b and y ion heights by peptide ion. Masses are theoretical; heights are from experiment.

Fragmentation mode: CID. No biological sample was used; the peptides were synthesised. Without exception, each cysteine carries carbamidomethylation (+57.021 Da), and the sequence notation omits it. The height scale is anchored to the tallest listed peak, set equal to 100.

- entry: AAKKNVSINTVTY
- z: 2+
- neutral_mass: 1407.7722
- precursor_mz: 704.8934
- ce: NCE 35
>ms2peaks
271.176 ... 3 "b3"
283.129 ... 33 "y2"
382.197 ... 8 "y3"
399.271 ... 11 "b4"
406.753 ... 2 "b8++"
463.775 ... 8 "b9++"
483.245 ... 10 "y4"
513.314 ... 12 "b5"
514.298 ... 18 "b10++"
563.833 ... 71 "b11++"
569.809 ... 4 "y10++"
597.288 ... 35 "y5"
612.383 ... 78 "b6"
614.356 ... 100 "b12++"
633.856 ... 9 "y11++"
669.375 ... 9 "y12++"
710.372 ... 2 "y6"
797.404 ... 8 "y7"
812.499 ... 82 "b8"
896.472 ... 6 "y8"
926.542 ... 35 "b9"
1010.515 ... 9 "y9"
1027.589 ... 24 "b10"
1126.658 ... 66 "b11"
1138.610 ... 11 "y10"
1227.706 ... 1 "b12"

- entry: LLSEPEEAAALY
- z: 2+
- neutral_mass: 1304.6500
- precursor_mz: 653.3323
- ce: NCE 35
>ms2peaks
227.175 ... 6 "b2"
295.165 ... 33 "y2"
314.207 ... 2 "b3"
366.202 ... 9 "y3"
437.239 ... 9 "y4"
443.250 ... 11 "b4"
508.277 ... 13 "y5"
540.303 ... 7 "b5"
637.319 ... 6 "y6"
669.345 ... 4 "b6"
798.388 ... 17 "b7"
863.415 ... 24 "y8"
869.425 ... 15 "b8"
940.462 ... 31 "b9"
992.457 ... 2 "y9"
1011.499 ... 100 "b10"
1079.489 ... 2 "y10"
1124.583 ... 61 "b11"

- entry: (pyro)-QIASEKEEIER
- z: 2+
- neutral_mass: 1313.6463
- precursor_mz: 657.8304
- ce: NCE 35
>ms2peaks
225.123 ... 1 "b2"
296.160 ... 9 "b3"
304.162 ... 11 "y2"
383.193 ... 10 "b4"
402.217 ... 15 "y6++"
417.246 ... 29 "y3"
466.738 ... 7 "y7++"
510.254 ... 41 "y8++"
512.235 ... 4 "b5"
546.288 ... 100 "y4"
602.314 ... 1 "y10++"
640.330 ... 10 "b6"
675.331 ... 94 "y5"
769.373 ... 18 "b7"
803.426 ... 81 "y6"
898.415 ... 15 "b8"
932.468 ... 27 "y7"
1011.499 ... 4 "b9"
1019.500 ... 13 "y8"
1090.537 ... 3 "y9"
1140.542 ... 7 "b10"

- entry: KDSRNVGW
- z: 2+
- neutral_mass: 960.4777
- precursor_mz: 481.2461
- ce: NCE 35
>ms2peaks
205.097 ... 15 "y1"
244.129 ... 13 "b2"
262.119 ... 22 "y2"
301.156 ... 2 "b5++"
350.690 ... 12 "b6++"
361.187 ... 3 "y3"
379.201 ... 25 "b7++"
487.262 ... 2 "b4"
601.305 ... 5 "b5"
631.331 ... 3 "y5"
700.374 ... 22 "b6"
718.363 ... 58 "y6"
757.395 ... 18 "b7"
833.390 ... 100 "y7"